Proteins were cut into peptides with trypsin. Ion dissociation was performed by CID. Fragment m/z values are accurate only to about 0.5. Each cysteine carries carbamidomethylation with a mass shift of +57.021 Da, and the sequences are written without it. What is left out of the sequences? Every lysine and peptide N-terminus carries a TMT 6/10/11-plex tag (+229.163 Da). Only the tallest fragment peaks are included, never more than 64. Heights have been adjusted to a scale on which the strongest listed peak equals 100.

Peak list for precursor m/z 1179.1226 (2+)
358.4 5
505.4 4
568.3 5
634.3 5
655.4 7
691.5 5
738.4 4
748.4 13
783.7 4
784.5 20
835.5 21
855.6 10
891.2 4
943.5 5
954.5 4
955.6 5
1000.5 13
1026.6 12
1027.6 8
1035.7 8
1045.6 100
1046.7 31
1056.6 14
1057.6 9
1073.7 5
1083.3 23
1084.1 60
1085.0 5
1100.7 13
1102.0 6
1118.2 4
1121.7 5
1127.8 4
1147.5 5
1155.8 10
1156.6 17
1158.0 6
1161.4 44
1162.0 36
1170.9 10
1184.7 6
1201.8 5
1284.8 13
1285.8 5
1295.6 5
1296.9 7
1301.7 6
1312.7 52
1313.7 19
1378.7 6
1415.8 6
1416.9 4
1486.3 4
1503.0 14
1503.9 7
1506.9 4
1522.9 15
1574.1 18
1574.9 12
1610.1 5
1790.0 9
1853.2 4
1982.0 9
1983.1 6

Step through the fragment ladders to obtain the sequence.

Precursor neutral mass is 2356.231 Da (m/z 1179.1226, charge state 2+).

y series, read from the C-terminus, beginning at water plus a proton (19.018):
y2 505.4: +486.4 = a gap consistent with E + K(+229.16)
y? 691.5: +186.1 = a gap consistent with W, or A + D, or E + G, or S + V
y? 748.4: +56.9 = G
y? 835.5: +87.1 = S
y? 1045.6: +210.1 = a gap consistent with L/I + P
y? 1301.7: +256.1 = maybe Q + Q
y? 1415.8: +114.1 = N
y? 1503.0: +87.2 = S
y? 1574.1: +71.1 = A
y? 1790.0: +215.9 = a gap consistent with D + T, or E + S
From the last y ion to the whole peptide (MH+): 567.2 = a gap, left open

b series, N-terminal end first, starting from the mass of a proton (1.007):
b? 568.3: +567.3 = a gap, left open
b? 655.4: +87.1 = S
b? 784.5: +129.1 = E
b? 855.6: +71.1 = A
b? 1056.6: +201.0 = a gap consistent with N + S
b? 1184.7: +128.1 = Q
b? 1312.7: +128.0 = Q
b? 1522.9: +210.2 = a gap consistent with L/I + P
b? 1610.1: +87.2 = S
b? 1853.2: +243.1 = a gap consistent with D + Q, or E + N, or G + W, or R + S
b? 1982.0: +128.8 = E
Mass difference, last b ion to MH+ minus H2O: 357.2 = K(+229.16)

Combined: [567.3 Da]SEASNQQ[210.2 Da]SG[186.1 Da]EK. These steps give only the mass of each gap.

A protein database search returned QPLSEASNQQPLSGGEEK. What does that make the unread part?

567.3 Da is (+229.16)-QPL, whose residues add up to 567.358.
210.2 Da is PL, whose residues add up to 210.137.
186.1 Da is GE, whose residues add up to 186.064.
Total: 2356.228 Da calculated, 2356.231 Da from the precursor.

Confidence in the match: confident, 99%
Annotation:
mz,ion
505.4,y2
568.3,b3
655.4,b4
691.5,y4
748.4,y5
784.5,b5
835.5,y6
855.6,b6
1000.5,y17²⁺
1045.6,y8
1046.7,y8 M+1
1056.6,b8
1057.6,b8 M+1
1156.6,y9-NH3 or a9
1184.7,b9
1284.8,a10 or y10-NH3
1295.6,b10-NH3
1301.7,y10
1312.7,b10
1313.7,b10 M+1
1415.8,y11
1416.9,y11 M+1
1503.0,y12
1503.9,y12 M+1
1522.9,b12
1574.1,y13
1574.9,y13 M+1
1610.1,b13
1790.0,y15
1853.2,b16
1982.0,b17